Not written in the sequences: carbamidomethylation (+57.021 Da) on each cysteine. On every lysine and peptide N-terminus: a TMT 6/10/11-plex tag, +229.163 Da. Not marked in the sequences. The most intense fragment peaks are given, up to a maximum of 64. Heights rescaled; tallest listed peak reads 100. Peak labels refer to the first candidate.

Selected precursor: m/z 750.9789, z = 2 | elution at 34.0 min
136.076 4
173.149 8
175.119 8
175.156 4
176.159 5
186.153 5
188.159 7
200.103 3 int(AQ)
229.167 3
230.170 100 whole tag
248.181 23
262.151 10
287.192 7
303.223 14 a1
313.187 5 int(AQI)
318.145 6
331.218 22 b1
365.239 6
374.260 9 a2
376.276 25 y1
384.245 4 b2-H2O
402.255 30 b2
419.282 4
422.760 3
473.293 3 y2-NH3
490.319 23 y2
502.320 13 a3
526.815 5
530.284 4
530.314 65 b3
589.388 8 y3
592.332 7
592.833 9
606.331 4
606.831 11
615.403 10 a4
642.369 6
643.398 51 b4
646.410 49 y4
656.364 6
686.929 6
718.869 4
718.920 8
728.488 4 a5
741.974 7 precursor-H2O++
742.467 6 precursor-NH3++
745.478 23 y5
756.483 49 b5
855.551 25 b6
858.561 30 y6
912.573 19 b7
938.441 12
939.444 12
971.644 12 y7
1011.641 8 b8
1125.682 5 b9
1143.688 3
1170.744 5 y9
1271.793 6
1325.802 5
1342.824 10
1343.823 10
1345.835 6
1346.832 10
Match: TAQILVGVNK - high, 99%
Mods: only the fixed ones
Molecular formula: C62[13C]8H123N15[15N]2O18
Calculated monoisotopic mass: 1499.9441 Da
Backbone bonds with an ion: 9 of 9
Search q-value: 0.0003
Protein match: Carboxylic ester hydrolase (Bche, A0A8J8XQI9)
Residues: 343-352
Species: Rattus norvegicus
Observed mass: 1499.943 Da

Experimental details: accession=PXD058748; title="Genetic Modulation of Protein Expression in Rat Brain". Organism: Rattus norvegicus. The protease here was trypsin. Mass spectrometer: Orbitrap Fusion. Fragmentation method: HCD.